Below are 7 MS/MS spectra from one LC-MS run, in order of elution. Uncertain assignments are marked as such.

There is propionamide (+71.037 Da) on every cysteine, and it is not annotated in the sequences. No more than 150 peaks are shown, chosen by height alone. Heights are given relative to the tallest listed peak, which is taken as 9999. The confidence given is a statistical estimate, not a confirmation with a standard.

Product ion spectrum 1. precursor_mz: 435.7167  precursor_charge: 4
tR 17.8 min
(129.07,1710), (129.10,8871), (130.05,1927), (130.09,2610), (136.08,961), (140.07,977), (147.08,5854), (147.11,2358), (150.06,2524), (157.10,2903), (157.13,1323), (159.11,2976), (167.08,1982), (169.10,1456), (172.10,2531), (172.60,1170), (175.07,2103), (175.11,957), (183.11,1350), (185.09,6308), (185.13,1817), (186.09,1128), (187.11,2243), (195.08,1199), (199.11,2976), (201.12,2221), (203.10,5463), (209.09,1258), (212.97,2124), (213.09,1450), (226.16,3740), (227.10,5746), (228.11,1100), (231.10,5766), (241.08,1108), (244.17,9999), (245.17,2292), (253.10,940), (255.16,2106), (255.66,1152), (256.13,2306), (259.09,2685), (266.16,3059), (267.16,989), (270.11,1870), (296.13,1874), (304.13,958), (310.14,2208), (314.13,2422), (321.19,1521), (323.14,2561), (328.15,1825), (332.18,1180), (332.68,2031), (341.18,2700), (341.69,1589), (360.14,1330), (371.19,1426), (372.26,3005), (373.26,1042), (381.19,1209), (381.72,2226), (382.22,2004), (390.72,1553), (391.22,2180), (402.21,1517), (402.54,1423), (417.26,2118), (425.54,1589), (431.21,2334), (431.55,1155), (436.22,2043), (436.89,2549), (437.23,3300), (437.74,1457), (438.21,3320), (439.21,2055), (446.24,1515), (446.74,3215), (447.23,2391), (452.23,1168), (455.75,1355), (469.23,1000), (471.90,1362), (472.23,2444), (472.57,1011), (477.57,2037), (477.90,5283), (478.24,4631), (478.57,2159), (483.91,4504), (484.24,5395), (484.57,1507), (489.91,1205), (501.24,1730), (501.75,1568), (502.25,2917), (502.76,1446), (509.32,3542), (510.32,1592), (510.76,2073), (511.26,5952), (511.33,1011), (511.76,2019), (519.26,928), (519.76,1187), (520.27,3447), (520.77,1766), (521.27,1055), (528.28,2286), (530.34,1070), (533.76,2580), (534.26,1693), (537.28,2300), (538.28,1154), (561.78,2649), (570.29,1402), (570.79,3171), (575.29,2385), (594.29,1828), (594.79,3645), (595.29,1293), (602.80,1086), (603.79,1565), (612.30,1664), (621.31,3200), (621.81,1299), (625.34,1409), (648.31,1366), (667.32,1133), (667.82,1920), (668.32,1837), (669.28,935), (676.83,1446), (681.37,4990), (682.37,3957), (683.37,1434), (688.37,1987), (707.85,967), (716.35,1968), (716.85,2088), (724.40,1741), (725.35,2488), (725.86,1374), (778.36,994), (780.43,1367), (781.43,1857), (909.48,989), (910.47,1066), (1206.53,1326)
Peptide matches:
- VSSPETTEEVGDHKPK (99%)
Modified residues: none | Molecular formula: C73H118N20O29 | Theoretical neutral mass: 1738.8374 Da | From protein: Na(+)/H(+) exchange regulatory cofactor NHE-RF3 (PDZK1, Q3T0X8) | Residues: 361-376 | Organism: Bos taurus | Observed mass: 1738.838 Da | Peptide ends: one end was not made by the enzyme
Peak assignments: 147.11 is y1, 244.17 is y2, 372.26 is y3, 509.32 is y4, 255.16 is y4²⁺, 681.37 is y6, 341.18 is y6²⁺, 780.43 is y7, 390.72 is y7²⁺, 909.48 is y8, 519.76 is y9²⁺, 570.29 is y10²⁺, 187.11 is b2, 371.19 is b4, 129.10 is y1-H2O, 130.09 is y1-NH3, 226.16 is y2-H2O, 332.18 is y6-H2O²⁺, 381.72 is y7-H2O²⁺, 446.24 is y8-H2O²⁺, 510.76 is y9-H2O²⁺, 561.78 is y10-NH3²⁺, 612.30 is y11-NH3²⁺, 676.83 is y12-NH3²⁺, 725.35 is y13-NH3²⁺, 169.10 is b2-H2O, 256.13 is b3-H2O, 159.11 is a2, 431.21 is precursor-H2O⁴⁺, 296.13 is internal SPE-H2O, 310.14 is internal PET-H2O, 314.13 is internal SPE, 328.15 is internal PET, 360.14 is internal TEE, 381.19 is internal DHK, 438.21 is internal GDHK, 478.24 is internal DHKP, 245.17 is y2 M+1, 255.66 is y4²⁺ M+1, 341.69 is y6²⁺ M+1, 373.26 is y3 M+1, 382.22 is y7-H2O²⁺ M+1, 439.21 is internal GDHK M+1, 510.32 is y4 M+1, 682.37 is y6 M+1, 683.37 is y6 M+2

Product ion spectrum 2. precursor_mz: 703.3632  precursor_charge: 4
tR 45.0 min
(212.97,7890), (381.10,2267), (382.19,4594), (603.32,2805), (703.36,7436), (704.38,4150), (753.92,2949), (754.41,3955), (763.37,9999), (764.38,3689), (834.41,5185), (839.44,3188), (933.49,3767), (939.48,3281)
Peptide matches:
- STSAKPVVKPEADPVGNEAVAPEFTNR (60%)
- something else (40%)
Observed mass: 2809.424 Da
Peak assignments: 763.37 is y6, 382.19 is y6²⁺, 834.41 is y7, 933.49 is y8, 753.92 is b15²⁺, 839.44 is b17²⁺, 939.48 is b19²⁺, 703.36 is precursor⁴⁺, 764.38 is y6 M+1

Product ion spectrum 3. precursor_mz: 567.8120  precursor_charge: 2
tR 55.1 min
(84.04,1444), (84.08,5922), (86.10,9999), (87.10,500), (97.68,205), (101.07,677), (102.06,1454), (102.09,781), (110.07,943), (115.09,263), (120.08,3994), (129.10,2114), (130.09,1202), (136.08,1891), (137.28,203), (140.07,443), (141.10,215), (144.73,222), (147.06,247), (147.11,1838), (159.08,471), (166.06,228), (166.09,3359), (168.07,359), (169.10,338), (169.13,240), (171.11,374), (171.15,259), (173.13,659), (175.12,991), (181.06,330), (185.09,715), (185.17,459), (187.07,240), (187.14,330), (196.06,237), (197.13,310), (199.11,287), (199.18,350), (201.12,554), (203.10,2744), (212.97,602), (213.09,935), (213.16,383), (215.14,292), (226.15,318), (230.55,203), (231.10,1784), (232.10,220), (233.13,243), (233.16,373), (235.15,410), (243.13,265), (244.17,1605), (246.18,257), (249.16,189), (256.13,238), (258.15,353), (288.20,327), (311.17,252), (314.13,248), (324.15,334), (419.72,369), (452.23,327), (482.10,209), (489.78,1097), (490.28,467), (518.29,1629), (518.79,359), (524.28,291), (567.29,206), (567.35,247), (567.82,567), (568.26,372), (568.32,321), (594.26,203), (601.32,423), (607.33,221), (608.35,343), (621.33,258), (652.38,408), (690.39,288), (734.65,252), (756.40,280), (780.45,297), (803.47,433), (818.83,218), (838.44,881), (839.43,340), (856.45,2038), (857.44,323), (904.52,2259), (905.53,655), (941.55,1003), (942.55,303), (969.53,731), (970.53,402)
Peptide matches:
- TETIRPASIF (99%)
Modified residues: none | Molecular formula: C51H83N13O16 | Theoretical neutral mass: 1133.6081 Da | From protein: Carnitine O-palmitoyltransferase 2, mitochondrial (CPT2, Q2KJB7) | Residues: 499-508 | Organism: Bos taurus | Observed mass: 1133.609 Da | Peptide ends: one end was not made by the enzyme
Peak assignments: 166.09 is y1, 690.39 is y6, 803.47 is y7, 904.52 is y8, 231.10 is b2, 601.32 is b5, 856.45 is b8, 969.53 is b9, 213.09 is b2-H2O, 314.13 is b3-H2O, 838.44 is b8-H2O, 419.72 is b8-H2O²⁺, 203.10 is a2, 141.10 is internal PA-CO, 159.08 is internal AS, 169.10 is internal PA, 173.13 is internal SI-CO, 187.14 is internal TI-CO, 197.13 is internal TI-H2O, 201.12 is internal SI, 215.14 is internal TI, 256.13 is internal PAS, 84.04 is Imm-E-H2O, 86.10 is Imm-L/I, 102.06 is Imm-E, 120.08 is Imm-F, 87.10 is Imm-L/I M+1, 232.10 is b2 M+1, 839.43 is b8-H2O M+1, 905.53 is y8 M+1, 970.53 is b9 M+1

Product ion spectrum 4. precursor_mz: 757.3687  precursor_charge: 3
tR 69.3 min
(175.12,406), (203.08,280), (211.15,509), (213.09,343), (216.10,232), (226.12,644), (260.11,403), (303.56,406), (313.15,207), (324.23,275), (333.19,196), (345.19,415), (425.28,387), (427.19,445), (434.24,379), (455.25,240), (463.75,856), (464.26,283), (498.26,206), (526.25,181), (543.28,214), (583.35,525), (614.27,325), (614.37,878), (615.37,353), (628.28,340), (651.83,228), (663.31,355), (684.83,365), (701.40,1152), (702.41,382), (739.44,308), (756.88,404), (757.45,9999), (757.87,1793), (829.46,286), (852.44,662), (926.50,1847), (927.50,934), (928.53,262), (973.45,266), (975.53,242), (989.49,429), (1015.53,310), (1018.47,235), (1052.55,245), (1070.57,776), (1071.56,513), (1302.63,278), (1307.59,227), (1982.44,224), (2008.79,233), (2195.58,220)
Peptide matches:
- MAGIFDVNTSYGSPQSPQLTR with an M+1 precursor (90%)
Modified residues: none | Molecular formula: C98H153N27O33S | Theoretical neutral mass: 2268.0845 Da | From protein: Nucleoporin NDC1 (NDC1, A0A3Q1M337) | Residues: 569-589 | Organism: Bos taurus | Observed mass: 2269.084 Da (M+1 peak)
Peak assignments: 175.12 is y1, 614.37 is y5, 701.40 is y6, 829.46 is y7, 926.50 is y8, 463.75 is y8²⁺, 1070.57 is y10, 203.08 is b2, 260.11 is b3, 455.25 is y8-NH3²⁺, 498.26 is y9-H2O²⁺, 1052.55 is y10-H2O, 1302.63 is y12-H2O, 651.83 is y12-H2O²⁺, 1018.47 is b10-H2O, 216.10 is internal NT, 226.12 is internal PQ, 313.15 is internal SPQ, 464.26 is y8²⁺ M+1, 702.41 is y6 M+1, 927.50 is y8 M+1

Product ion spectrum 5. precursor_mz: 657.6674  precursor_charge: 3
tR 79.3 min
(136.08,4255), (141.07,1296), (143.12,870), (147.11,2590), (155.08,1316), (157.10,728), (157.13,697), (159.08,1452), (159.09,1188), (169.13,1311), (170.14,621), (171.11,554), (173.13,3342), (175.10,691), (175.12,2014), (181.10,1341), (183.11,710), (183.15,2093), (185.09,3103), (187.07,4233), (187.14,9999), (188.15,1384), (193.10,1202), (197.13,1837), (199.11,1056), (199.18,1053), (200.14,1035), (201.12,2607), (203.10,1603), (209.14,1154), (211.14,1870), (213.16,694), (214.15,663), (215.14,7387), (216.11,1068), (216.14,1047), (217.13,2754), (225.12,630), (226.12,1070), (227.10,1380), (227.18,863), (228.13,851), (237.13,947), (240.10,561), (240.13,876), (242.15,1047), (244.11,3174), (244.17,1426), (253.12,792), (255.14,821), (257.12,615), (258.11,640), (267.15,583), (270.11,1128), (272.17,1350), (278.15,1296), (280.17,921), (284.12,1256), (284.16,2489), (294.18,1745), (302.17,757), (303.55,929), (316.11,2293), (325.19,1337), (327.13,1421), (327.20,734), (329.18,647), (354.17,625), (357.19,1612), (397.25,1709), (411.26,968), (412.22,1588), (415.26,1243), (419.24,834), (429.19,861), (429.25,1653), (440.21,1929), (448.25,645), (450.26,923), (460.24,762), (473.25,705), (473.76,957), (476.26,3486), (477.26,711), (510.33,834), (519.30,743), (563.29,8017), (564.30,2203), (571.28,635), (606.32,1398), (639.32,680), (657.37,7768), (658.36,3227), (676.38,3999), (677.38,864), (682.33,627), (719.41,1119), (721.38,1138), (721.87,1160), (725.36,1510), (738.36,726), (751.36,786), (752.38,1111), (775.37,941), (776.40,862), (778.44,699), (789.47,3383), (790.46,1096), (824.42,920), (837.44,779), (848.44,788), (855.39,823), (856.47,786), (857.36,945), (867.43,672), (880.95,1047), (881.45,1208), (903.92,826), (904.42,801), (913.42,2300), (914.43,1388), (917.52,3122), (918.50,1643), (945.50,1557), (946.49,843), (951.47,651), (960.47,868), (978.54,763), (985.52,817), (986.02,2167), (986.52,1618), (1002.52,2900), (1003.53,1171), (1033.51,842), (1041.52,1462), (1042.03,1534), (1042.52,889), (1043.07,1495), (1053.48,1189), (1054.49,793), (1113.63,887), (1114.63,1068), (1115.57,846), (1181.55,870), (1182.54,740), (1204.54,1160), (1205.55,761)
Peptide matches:
- GEELGGAQDPVQLLSGFPR with an M+1 precursor (80%)
- GEELGGAQDPVQ[Deamidated]LLSGFPR (5%)
Deamidation and a 13C precursor both add about 1 Da.
From protein: UBX domain-containing protein 1 (UBXN1, Q32KW2) | Residues: 248-266 | Organism: Bos taurus | Observed mass: 1969.980 Da (M+1 peak)
Peak assignments, assuming the first: 175.12 is y1, 272.17 is y2, 419.24 is y3, 476.26 is y4, 563.29 is y5, 676.38 is y6, 789.47 is y7, 917.52 is y8, 1113.63 is y10, 187.07 is b2, 316.11 is b3, 857.36 is b9, 1053.48 is b11, 1181.55 is b12, 255.14 is y2-NH3, 450.26 is y8-H2O²⁺, 606.32 is y11-NH3²⁺, 159.08 is a2, 228.13 is internal LGG, 257.12 is internal GAQ, 325.19 is internal PVQ, 440.21 is internal QDPV, 477.26 is y4 M+1, 564.30 is y5 M+1, 677.38 is y6 M+1, 1054.49 is b11 M+1, 1114.63 is y10 M+1

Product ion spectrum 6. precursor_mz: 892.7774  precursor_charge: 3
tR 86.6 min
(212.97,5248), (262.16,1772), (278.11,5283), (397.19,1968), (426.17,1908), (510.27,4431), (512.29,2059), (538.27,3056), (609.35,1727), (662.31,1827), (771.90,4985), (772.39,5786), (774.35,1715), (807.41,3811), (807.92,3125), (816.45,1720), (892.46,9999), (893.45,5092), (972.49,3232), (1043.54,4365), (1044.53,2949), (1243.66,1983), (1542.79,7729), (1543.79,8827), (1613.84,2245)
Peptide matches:
- GGYFLVDFYAPTTTVASIMEHLSR with an M+1 precursor (90%)
Modified residues: none | Molecular formula: C123H183N29O36S | Theoretical neutral mass: 2674.3101 Da | From protein: Small ribosomal subunit protein bS6m (MRPS6, P82931) | Residues: 61-84 | Organism: Bos taurus | Observed mass: 2675.310 Da (M+1 peak)
Peak assignments: 512.29 is y4, 972.49 is y8, 1043.54 is y9, 1243.66 is y11, 1542.79 is y14, 771.90 is y14²⁺, 1613.84 is y15, 807.41 is y15²⁺, 278.11 is b3, 538.27 is b5, 510.27 is a5, 426.17 is internal DFY, 807.92 is y15²⁺ M+1, 1543.79 is y14 M+1

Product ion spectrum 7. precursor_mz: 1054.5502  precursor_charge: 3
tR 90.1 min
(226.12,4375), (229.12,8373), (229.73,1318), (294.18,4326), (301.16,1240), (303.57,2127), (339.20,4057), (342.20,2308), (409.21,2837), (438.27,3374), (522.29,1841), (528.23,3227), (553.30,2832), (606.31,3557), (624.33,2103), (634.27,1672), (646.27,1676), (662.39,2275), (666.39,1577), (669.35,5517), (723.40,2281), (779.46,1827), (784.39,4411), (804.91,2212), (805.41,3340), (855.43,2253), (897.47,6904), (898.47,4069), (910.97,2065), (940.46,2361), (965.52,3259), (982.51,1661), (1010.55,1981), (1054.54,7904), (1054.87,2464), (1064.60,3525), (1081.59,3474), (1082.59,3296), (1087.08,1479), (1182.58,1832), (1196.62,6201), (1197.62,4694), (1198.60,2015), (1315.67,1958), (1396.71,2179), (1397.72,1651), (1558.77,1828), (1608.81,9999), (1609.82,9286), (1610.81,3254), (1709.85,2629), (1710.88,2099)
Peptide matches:
- EVLPQLVDAVTSAQTPDSLDAILDFLDFK with an M+1 precursor (98%)
Modified residues: none | Molecular formula: C143H226N32O48 | Theoretical neutral mass: 3159.6227 Da | Observed mass: 3160.629 Da (M+1 peak)
Peak assignments: 294.18 is y2, 409.21 is y3, 522.29 is y4, 669.35 is y5, 784.39 is y6, 897.47 is y7, 1010.55 is y8, 1081.59 is y9, 1196.62 is y10, 1396.71 is y12, 1608.81 is y14, 804.91 is y14²⁺, 1709.85 is y15, 855.43 is y15²⁺, 229.12 is b2, 342.20 is b3, 779.46 is b7, 965.52 is b9, 1064.60 is b10, 910.97 is y16-NH3²⁺, 1182.58 is y22-H2O²⁺, 662.39 is b6-H2O, 226.12 is internal PQ, 339.20 is internal LPQ, 438.27 is internal VLPQ, 624.33 is internal PQLVDA, 805.41 is y14²⁺ M+1, 1082.59 is y9 M+1, 1197.62 is y10 M+1, 1397.72 is y12 M+1, 1609.82 is y14 M+1, 1610.81 is y14 M+2

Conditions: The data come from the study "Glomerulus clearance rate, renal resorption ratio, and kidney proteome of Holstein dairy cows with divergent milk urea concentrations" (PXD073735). Species sampled: Bos taurus. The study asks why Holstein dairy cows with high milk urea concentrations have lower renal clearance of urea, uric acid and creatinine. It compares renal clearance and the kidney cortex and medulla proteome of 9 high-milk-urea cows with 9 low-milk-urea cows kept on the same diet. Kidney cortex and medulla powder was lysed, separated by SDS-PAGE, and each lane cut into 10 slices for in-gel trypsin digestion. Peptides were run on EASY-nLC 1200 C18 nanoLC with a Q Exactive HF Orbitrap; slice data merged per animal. The sample: strain: German Holstein; material: kidney cortex and medulla; medium: total mixed ration, 15% crude protein. Proteins were proteolysed with trypsin. Measurements were performed with Q Exactive HF as the instrument.